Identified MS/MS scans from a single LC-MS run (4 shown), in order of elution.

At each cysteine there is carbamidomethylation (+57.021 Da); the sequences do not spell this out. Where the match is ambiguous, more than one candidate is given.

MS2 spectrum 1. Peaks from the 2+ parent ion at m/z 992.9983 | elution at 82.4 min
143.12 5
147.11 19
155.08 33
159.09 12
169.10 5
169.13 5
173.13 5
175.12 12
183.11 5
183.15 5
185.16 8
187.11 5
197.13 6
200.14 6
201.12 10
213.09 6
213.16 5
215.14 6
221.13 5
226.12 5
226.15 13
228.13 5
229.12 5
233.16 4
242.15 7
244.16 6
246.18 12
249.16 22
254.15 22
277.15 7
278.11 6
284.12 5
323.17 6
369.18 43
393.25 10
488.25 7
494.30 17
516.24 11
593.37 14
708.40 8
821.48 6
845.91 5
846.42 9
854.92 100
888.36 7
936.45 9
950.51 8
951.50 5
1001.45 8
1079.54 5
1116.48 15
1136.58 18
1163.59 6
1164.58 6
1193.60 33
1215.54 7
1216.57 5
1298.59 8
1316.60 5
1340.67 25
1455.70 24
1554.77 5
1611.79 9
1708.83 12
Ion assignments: 147.11 [y1], 155.08 [int PG], 173.13 [int VT-CO], 183.11 [int VT-H2O], 201.12 [int VT], 229.12 [int LN[+0.9840]], 246.18 [y2], 249.16 [a2], 254.15 [int PGV], 277.15 [b2], 369.18 [int PGVD], 393.25 [y3], 494.30 [y4], 516.24 [int PGVDF], 593.37 [y5], 821.48 [y7], 845.91 [y16-H2O²⁺], 854.92 [y16²⁺], 936.45 [y17²⁺], 950.51 [y8], 1136.58 [y10], 1193.60 [y11], 1340.67 [y12], 1455.70 [y13], 1554.77 [y14], 1611.79 [y15], 1708.83 [y16]
Proposed peptide: IYPGVDFGGEELN[+0.9840]VTFVK
Assignment confidence: confident
Other contenders: none close
Formula: C93H137N19O29
Mass error: -0.5 ppm
Cleavages seen: 15 of 17
Measured neutral mass: 1983.982 Da

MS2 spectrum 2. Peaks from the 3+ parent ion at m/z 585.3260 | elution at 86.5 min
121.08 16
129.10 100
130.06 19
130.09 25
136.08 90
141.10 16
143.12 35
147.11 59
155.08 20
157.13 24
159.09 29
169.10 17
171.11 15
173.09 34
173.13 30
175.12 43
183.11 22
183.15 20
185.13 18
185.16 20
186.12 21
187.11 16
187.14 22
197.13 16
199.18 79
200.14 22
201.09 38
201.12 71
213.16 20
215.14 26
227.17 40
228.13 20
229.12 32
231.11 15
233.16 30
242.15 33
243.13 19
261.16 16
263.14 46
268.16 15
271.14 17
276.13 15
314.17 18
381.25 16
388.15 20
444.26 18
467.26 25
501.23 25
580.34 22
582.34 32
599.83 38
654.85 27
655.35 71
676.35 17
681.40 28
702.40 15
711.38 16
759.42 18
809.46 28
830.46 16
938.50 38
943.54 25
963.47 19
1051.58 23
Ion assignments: 129.10 [y1-H2O], 130.09 [y1-NH3], 147.11 [y1], 173.09 [a2], 201.09 [b2], 314.17 [b3], 582.34 [y5], 599.83 [y10²⁺], 654.85 [b11²⁺], 655.35 [y11-NH3²⁺], 681.40 [y6], 809.46 [y7], 938.50 [y8], 1051.58 [y9]
Proposed peptide: EALIQFLEQVHQGIK with an M+1 precursor
Assignment confidence: fairly confident
Other contenders: none close
Formula: C80H129N21O23
Cleavages seen: 10 of 14
Measured neutral mass: 1752.956 Da (M+1 peak)

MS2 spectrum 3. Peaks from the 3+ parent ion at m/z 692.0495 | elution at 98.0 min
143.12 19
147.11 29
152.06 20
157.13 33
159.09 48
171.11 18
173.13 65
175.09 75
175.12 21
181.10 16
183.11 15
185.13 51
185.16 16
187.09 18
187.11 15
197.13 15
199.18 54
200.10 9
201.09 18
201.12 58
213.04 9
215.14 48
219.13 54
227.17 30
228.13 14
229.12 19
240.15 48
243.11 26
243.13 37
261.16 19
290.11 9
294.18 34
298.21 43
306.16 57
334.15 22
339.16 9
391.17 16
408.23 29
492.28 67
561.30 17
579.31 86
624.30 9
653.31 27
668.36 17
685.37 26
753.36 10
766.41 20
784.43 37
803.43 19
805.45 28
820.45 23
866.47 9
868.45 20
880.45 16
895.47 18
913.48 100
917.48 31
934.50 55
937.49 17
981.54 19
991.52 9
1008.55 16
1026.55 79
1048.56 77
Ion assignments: 147.11 [y1], 243.13 [b4²⁺], 261.16 [b2], 294.18 [y2], 492.28 [y4], 561.30 [y5-H2O], 579.31 [y5], 685.37 [b6], 784.43 [b7], 803.43 [y7-NH3], 820.45 [y7], 895.47 [b8-H2O], 913.48 [b8], 917.48 [y8-NH3], 934.50 [y8], 1008.55 [b9-H2O], 1026.55 [b9]
Proposed peptide: FLSHSLVELLNQISPTFK with an M+1 precursor
Assignment confidence: fairly confident
Other contenders: none close
Formula: C97H153N23O27
Cleavages seen: 12 of 17
Measured neutral mass: 2073.127 Da (M+1 peak)

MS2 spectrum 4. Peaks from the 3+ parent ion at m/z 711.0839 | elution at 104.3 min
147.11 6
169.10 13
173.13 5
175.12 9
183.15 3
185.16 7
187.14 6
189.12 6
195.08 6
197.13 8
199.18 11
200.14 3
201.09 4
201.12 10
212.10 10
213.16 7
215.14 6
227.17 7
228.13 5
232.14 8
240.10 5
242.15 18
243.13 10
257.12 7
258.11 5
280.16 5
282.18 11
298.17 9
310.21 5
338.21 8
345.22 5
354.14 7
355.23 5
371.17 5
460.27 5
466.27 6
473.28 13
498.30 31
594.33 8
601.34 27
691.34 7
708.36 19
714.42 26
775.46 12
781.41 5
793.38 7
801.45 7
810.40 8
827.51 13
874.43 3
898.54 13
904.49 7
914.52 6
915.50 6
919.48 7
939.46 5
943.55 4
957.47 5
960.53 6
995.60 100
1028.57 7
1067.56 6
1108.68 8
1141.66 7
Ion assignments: 169.10 [int PA], 173.13 [int SL-CO], 175.12 [y1], 199.18 [int II-CO], 201.12 [int SL], 212.10 [int NP], 227.17 [int II], 232.14 [y2], 242.15 [b2], 257.12 [int QQ], 280.16 [int PSL-H2O], 282.18 [int LPA], 298.17 [int PSL], 338.21 [b3-NH3], 345.22 [y3], 355.23 [b3], 371.17 [int QQN], 466.27 [b4-NH3], 473.28 [y4], 498.30 [y9²⁺], 594.33 [b5-NH3], 601.34 [y5], 708.36 [b6-NH3], 714.42 [y6], 827.51 [y7], 898.54 [y8], 995.60 [y9], 1108.68 [y10]
Proposed peptide: QIIQQNPSLLPALLQQIGR with an M+1 precursor
Assignment confidence: fairly confident
Other contenders: none close
Formula: C95H164N28O27
Cleavages seen: 12 of 18
Measured neutral mass: 2130.230 Da (M+1 peak)

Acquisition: Sample origin: Homo sapiens. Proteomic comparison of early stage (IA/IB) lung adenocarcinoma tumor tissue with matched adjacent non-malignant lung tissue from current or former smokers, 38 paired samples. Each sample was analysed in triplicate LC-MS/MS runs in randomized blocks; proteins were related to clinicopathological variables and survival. Recorded for this sample: material: lung tissue; clinical group: lung adenocarcinoma tumor; method: nanoLC-MS/MS, Q Exactive Plus, data-dependent, label-free. The digesting enzyme was trypsin. Fragmentation type: HCD.